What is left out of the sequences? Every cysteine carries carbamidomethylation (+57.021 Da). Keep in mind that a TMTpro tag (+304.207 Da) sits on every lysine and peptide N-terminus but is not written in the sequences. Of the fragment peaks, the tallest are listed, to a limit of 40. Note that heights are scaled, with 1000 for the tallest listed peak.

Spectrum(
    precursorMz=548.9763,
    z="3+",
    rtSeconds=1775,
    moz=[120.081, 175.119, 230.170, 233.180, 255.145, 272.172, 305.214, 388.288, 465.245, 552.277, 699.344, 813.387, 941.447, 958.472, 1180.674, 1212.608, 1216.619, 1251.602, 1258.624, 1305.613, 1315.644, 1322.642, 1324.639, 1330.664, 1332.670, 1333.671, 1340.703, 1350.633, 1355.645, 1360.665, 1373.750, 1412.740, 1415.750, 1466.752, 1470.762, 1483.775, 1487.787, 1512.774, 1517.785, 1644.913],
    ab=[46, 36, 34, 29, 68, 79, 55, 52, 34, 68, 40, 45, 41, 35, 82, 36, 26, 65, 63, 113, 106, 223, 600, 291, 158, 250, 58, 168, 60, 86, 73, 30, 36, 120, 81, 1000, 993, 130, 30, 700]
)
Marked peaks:
  1644.913 parent
  1180.674 y7
  272.172 y2
  1373.750 b6
  552.277 b2
  255.145 y2-NH3
  305.214 intact tag
  120.081 Imm-F
  813.387 b4
  941.447 b5
  699.344 b3
  175.119 y1
  465.245 b1
Proposed peptide: CSFNQKPR (probable)
Chemical formula: C59[13C]14H119N17[15N]4O19S
Theoretical neutral mass: 1643.9063 Da
Precursor mass error: +0.5 ppm
Intensity explained: 22%
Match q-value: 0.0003
Protein: FXYD domain-containing ion transport regulator 6 (Fxyd6, Q91XV6)
Position in protein: 62-69
Protein's organism: Rattus norvegicus
Precursor neutral mass: 1643.907 Da
Stretches of unproven order: none

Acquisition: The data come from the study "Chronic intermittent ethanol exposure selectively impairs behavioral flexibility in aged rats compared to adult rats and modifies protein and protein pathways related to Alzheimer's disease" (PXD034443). The sample derives from Rattus norvegicus. Sample conditions: material: hippocampus; time: aged (70 weeks old at start); tmt mix: ethanol gavage and water gavage rats; fraction: 13. For digestion, trypsin was used. The peptides were measured on Q Exactive HF.